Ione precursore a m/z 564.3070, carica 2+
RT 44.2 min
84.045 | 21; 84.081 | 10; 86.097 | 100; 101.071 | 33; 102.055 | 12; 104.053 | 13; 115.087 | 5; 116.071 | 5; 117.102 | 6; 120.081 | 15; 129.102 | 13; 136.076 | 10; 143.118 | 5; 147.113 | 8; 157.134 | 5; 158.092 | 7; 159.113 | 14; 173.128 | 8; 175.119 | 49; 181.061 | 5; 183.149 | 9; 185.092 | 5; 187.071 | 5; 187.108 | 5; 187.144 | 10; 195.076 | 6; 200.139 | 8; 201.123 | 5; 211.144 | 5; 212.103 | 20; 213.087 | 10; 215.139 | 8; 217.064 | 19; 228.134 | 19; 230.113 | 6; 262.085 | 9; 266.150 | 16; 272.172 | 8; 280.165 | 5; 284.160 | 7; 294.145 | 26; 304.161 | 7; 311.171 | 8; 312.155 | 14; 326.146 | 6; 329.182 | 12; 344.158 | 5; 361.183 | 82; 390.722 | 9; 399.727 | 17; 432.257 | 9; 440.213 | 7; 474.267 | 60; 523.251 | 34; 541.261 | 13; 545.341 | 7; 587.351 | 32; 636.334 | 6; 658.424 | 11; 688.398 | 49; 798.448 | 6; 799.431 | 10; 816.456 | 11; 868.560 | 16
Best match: (-17.03)-QTVQTLLGER
Confidence in the match: 0.99
Mods: cyclisation to pyroglutamate on the N-terminus; Molecular formula: C48H82N14O17; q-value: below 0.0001; Order taken from the database: Q1-T2
Annotated peaks:
- 175.119: y1
- 304.161: y2
- 361.183: y3
- 474.267: y4
- 587.351: y5
- 688.398: y6
- 816.456: y7
- 213.087: b2
- 312.155: b3
- 440.213: b4
- 541.261: b5
- 158.092: y1-NH3
- 344.158: y3-NH3
- 798.448: y7-H2O
- 799.431: y7-NH3
- 399.727: y7-H2O^2
- 195.076: b2-H2O
- 294.145: b3-H2O
- 523.251: b5-H2O
- 636.334: b6-H2O
- 84.045: a1
- 185.092: a2
- 284.160: a3
- 173.128: internal TV-CO
- 187.071: internal GE
- 187.144: internal TL-CO
- 200.139: internal VQ-CO
- 201.123: internal TV
- 212.103: internal QT-H2O
- 215.139: internal TL
- 228.134: internal VQ
- 230.113: internal QT
- 311.171: internal TVQ-H2O
- 329.182: internal TVQ
- 86.097: immonium L/I
- 101.071: immonium Q
- 102.055: immonium E

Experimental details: Biological source: Aliivibrio salmonicida LFI1238. The proteins underwent trypsin digestion. Which instrument and fragmentation? Q Exactive and HCD.